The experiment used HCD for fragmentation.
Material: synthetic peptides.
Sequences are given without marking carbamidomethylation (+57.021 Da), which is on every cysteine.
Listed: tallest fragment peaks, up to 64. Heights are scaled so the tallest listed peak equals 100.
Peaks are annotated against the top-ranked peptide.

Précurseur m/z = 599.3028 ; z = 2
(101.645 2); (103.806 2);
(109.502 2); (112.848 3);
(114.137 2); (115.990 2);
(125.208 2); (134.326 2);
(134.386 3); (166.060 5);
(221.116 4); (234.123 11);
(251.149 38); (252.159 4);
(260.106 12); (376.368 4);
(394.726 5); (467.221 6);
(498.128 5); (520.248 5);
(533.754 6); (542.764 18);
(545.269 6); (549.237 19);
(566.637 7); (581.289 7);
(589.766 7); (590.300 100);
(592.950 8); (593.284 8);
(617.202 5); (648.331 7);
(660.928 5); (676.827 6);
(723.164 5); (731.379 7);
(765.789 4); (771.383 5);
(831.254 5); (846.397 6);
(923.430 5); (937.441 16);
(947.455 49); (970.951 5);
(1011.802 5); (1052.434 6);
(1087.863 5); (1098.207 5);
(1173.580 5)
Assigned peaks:
y6+: 731.379
y7+ +D: 846.397
y8+ +T: 947.455
y9++ +H: 542.764
b2+ +IH: 251.149
b4+ +TD: 467.221
b8+: 923.430
y9-H2O++: 533.754
prec-H2O++: 590.300
Proposed peptide: IHTDFTAHQK
Estimated probability: 0.99
Modified residues: none; Precursor mass error: -2.3 ppm; Matched intensity: 51%; Cleavages seen: 5 of 9; Observed mass: 1196.591 Da